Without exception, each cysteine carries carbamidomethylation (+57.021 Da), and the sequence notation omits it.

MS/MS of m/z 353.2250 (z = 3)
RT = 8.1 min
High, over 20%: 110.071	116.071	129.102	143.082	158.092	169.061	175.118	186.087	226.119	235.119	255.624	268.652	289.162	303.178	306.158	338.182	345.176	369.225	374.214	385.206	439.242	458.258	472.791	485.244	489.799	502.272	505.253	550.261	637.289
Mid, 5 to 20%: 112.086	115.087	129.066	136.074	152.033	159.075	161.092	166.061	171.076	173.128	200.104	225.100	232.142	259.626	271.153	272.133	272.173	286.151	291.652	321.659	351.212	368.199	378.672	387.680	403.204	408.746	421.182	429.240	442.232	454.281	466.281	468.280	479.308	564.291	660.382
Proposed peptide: LKRPPPPPR
Estimated confidence: 0.90
Modified residues: none | Chemical formula: C49H84N16O10 | Precursor mass error: -2.3 ppm | Share of listed intensity explained: 16% | Cleavages seen: 7 of 8 | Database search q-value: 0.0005 | Source protein: NHS like 3 (NHSL3, A0A3Q1MXQ4) | Location: 494-502 | Observed mass: 1056.653 Da | Residues the ladder does not order: none
Fragment ions: 175.118 = y1 +R, 272.173 = y2 +P, 369.225 = y3 +P, 466.281 = y4 +P, 660.382 = y6 +PP, 408.746 = y7++ +R, 472.791 = y8++ +K, 158.092 = y1-NH3, 351.212 = y3-H2O, 112.086 = Imm-R-NH3

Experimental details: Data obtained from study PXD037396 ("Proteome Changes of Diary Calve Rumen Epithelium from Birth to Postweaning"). Organism: Bos taurus. The sample: strain: Holstein; material: rumen epithelium. Protease for the digest: trypsin. The peptide ions were fragmented by HCD; the mass spectrometer was Q Exactive HF.